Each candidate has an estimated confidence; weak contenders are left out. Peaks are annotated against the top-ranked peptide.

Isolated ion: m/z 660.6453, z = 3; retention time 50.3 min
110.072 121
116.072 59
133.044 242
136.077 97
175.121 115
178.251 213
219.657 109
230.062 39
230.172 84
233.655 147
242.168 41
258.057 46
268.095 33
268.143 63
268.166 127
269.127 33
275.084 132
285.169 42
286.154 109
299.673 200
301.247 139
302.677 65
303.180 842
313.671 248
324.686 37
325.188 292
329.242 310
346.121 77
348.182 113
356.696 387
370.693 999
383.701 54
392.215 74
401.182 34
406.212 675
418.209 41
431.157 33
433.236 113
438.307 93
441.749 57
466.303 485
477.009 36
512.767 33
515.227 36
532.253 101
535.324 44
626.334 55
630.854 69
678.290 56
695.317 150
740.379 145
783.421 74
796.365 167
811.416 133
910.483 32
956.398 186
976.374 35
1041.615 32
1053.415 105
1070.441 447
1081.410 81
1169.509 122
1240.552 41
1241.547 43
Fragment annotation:
175.12 y1 +R
303.18 y2 +Q
418.21 y3 +D
532.25 y4 +N
695.32 y5 +Y
796.37 y6 +T
956.40 y7 +C[Carbamidomethyl]
1070.44 y8 +N
1169.51 y9 +V
1240.55 y10 +A
329.24 b1 +[TMT6plex]-V
466.30 b2 +H
233.66 b2 2+
626.33 b3 +C[Carbamidomethyl]
313.67 b3 2+
740.38 b4 +N
370.69 b4 2+
811.42 b5 +A
406.21 b5 2+
910.48 b6 +V
512.77 b7 2+ +N
285.17 y2-H2O
286.15 y2-NH3
401.18 y3-NH3
515.23 y4-NH3
678.29 y5-NH3
1053.42 y8-NH3
301.25 a1
438.31 a2
783.42 a5
275.08 int C[Carbamidomethyl]N
346.12 int C[Carbamidomethyl]NA
110.07 immonium H
133.04 immonium C(cam)
136.08 immonium Y
230.17 whole tag
1241.55 y10 iso1
Rank 1: [TMT6plex]-VHC[Carbamidomethyl]NAVNC[Carbamidomethyl]TYNDQR (99%)
PTMs: a TMT 6/10/11-plex tag on the N-terminus, carbamidomethylation on C3 and carbamidomethylation on C8
Elemental formula: C77[13C]4H127N26[15N]O27S2
Monoisotopic mass: 1978.8941 Da
Error: +10.1 ppm
Matched intensity: 74%
Bonds covered: 13 of 13
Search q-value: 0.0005
Protein: DUF1540 domain-containing protein (Dhaf_2953, B8FYQ3)
Protein positions: 78-91
Measured neutral mass: 1978.914 Da
Order not shown by the fragments: none

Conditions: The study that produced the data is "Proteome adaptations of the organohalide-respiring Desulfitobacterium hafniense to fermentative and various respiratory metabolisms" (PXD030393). Source species: Desulfitobacterium hafniense DCB-2. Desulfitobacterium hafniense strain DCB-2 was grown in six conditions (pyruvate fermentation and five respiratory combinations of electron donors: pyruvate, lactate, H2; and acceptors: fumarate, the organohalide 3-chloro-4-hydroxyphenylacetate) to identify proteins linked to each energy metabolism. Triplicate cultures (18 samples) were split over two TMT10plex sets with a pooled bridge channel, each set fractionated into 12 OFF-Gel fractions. The protease here was trypsin. Instrument = Orbitrap Fusion Lumos; fragmentation = HCD.